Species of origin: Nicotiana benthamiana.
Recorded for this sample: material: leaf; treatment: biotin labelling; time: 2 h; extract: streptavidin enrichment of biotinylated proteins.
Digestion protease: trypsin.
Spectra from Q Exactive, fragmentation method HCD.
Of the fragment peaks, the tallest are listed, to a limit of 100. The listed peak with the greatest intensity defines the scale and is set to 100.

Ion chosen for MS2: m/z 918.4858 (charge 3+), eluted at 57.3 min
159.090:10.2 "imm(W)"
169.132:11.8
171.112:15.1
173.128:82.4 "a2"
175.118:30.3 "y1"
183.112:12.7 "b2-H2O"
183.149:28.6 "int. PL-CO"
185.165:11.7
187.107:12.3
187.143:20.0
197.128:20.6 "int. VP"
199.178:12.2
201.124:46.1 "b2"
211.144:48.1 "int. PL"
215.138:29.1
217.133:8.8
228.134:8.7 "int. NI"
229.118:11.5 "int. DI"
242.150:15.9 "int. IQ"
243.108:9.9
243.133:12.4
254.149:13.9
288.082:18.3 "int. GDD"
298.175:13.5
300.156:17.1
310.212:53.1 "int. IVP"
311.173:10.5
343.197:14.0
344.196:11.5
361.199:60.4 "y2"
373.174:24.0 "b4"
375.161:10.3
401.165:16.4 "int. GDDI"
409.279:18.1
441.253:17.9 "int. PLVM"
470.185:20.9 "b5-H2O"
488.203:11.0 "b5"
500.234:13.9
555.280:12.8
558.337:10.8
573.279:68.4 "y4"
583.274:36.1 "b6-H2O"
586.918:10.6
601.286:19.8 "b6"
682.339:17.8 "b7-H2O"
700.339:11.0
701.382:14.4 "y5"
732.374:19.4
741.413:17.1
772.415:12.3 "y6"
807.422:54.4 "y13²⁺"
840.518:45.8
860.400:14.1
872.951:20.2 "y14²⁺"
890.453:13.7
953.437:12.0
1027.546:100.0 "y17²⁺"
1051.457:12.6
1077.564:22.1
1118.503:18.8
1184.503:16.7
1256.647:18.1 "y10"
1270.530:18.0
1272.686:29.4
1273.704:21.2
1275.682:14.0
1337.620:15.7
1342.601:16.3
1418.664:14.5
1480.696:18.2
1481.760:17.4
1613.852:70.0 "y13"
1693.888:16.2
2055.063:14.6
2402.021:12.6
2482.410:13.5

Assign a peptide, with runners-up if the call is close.
TVGDDIVPLVMPFIQENIAKPDWR
Match confidence: confident
Close rivals: none

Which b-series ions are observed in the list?
b2, b4, b5 and b6.

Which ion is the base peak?
That peak, m/z 1027.546, is y17²⁺: the last 17 residues (PLVMPFIQENIAKPDWR), charge 2+.

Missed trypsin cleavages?
No.

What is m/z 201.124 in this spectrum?
m/z 201.124 represents b2, namely the first 2 residues (TV), charge 1+.